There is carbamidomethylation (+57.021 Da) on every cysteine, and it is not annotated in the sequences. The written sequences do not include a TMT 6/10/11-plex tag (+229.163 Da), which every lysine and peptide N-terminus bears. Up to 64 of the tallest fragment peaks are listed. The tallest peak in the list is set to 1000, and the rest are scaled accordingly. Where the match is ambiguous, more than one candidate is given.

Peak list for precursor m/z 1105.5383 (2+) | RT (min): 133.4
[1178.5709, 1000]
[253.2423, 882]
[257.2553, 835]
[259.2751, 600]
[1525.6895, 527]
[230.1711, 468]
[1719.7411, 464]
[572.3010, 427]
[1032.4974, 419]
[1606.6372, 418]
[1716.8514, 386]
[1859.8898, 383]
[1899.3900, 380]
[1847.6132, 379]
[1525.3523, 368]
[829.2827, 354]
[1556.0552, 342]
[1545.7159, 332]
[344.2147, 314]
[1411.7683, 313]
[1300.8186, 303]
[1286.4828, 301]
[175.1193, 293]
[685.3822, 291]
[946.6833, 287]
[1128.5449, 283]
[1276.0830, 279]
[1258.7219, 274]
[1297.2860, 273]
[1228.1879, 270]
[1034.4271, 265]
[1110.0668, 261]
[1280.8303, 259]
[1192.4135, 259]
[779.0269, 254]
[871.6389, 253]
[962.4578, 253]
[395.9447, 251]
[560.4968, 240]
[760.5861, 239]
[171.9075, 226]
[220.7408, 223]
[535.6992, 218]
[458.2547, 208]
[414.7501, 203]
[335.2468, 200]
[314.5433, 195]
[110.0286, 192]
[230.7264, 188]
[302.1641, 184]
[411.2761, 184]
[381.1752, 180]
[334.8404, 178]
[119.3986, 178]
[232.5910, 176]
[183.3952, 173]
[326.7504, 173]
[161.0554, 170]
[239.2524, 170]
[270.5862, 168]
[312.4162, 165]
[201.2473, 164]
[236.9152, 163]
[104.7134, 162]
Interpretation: NNNLTMDLANANVEYER
Estimated confidence: 0.90
Next best: none in contention
Molecular formula: C89[13C]4H149N26[15N]O33S
Calculated monoisotopic mass: 2209.0636 Da
Explained intensity: 22%
Backbone bonds with an ion: 6 of 16
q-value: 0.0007
Taxon: Mytilus galloprovincialis
Precursor neutral mass: 2209.062 Da
Order not fixed by the main ion series: T5-D7, L8-E16
Peak labels:
[1178.5709, 1000] "y10"
[253.2423, 882] "unknown"
[257.2553, 835] "unknown"
[259.2751, 600] "unknown"
[1525.6895, 527] "y13"
[230.1711, 468] "intact tag"
[1719.7411, 464] "unknown"
[572.3010, 427] "b3"
[1032.4974, 419] "b7"
[1606.6372, 418] "unknown"
[1716.8514, 386] "unknown"
[1859.8898, 383] "unknown"
[1899.3900, 380] "unknown"
[1847.6132, 379] "unknown"
[1525.3523, 368] "unknown"
[829.2827, 354] "unknown"
[1556.0552, 342] "unknown"
[1545.7159, 332] "unknown"
[344.2147, 314] "b1"
[1411.7683, 313] "unknown"
[1300.8186, 303] "unknown"
[1286.4828, 301] "unknown"
[175.1193, 293] "y1"
[685.3822, 291] "b4"
[946.6833, 287] "unknown"
[1128.5449, 283] "b8-NH3"
[1276.0830, 279] "unknown"
[1258.7219, 274] "unknown"
[1297.2860, 273] "unknown"
[1228.1879, 270] "unknown"
[1034.4271, 265] "unknown"
[1110.0668, 261] "unknown"
[1280.8303, 259] "unknown"
[1192.4135, 259] "unknown"
[779.0269, 254] "unknown"
[871.6389, 253] "unknown"
[962.4578, 253] "unknown"
[395.9447, 251] "unknown"
[560.4968, 240] "unknown"
[760.5861, 239] "unknown"
[171.9075, 226] "unknown"
[220.7408, 223] "unknown"
[535.6992, 218] "unknown"
[458.2547, 208] "b2"
[414.7501, 203] "unknown"
[335.2468, 200] "unknown"
[314.5433, 195] "unknown"
[110.0286, 192] "unknown"
[230.7264, 188] "unknown"
[302.1641, 184] "unknown"
[411.2761, 184] "unknown"
[381.1752, 180] "unknown"
[334.8404, 178] "unknown"
[119.3986, 178] "unknown"
[232.5910, 176] "unknown"
[183.3952, 173] "unknown"
[326.7504, 173] "unknown"
[161.0554, 170] "unknown"
[239.2524, 170] "unknown"
[270.5862, 168] "unknown"
[312.4162, 165] "unknown"
[201.2473, 164] "unknown"
[236.9152, 163] "unknown"
[104.7134, 162] "unknown"

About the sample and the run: Organism of origin: Mytilus galloprovincialis. Sample conditions: run type: fraction series; material: gills; mixed conditions: control, solvent control (acetone) and TDCPP 10 µg/L at 7 and 28 days; extract: high pH reversed-phase peptide fraction; fraction: fraction 3. The protease here was trypsin. The instrument in this experiment was LTQ Orbitrap Elite.